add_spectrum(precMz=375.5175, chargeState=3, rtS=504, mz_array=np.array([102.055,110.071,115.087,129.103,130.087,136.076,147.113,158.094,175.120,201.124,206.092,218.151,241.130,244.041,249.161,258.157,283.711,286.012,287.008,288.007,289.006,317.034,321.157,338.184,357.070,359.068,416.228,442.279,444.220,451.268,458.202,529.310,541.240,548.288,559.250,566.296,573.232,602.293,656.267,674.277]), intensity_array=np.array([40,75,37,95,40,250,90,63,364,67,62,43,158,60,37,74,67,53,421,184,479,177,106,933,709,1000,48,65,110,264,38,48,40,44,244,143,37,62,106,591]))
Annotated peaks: {"y2": 338.184, "b6": 674.277, "y1": 175.120, "y3": 451.268, "immonium Y": 136.076, "b5": 559.250, "b2-17": 241.130, "y4": 566.296, "b4": 444.220, "b6-18": 656.267, "y2-17": 321.157, "b2": 258.157, "y1-17": 158.094, "a4": 416.228, "y4-18": 548.288, "immonium E": 102.055, "b5-18": 541.240, "int(REGN[Deamidated])": 458.202}
Peptide: TREGN[Deamidated]DLYR - high
Modified residues: deamidation on N5 | Elemental formula: C46H73N15O18 | Calculated mass: 1123.5258 Da | Share of listed intensity explained: 48% | Bonds covered: 6 of 8 | Species: Saccharomyces cerevisiae | Order not fixed by the main ion series: T1-R2, E3-G4

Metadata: Origin (species): Saccharomyces cerevisiae. Sample details: material: mitochondria; genotype: wild type; method: Orbitrap Exploris 480, DDA positive mode. The enzyme used for digestion was trypsin. How were the ions fragmented? By HCD.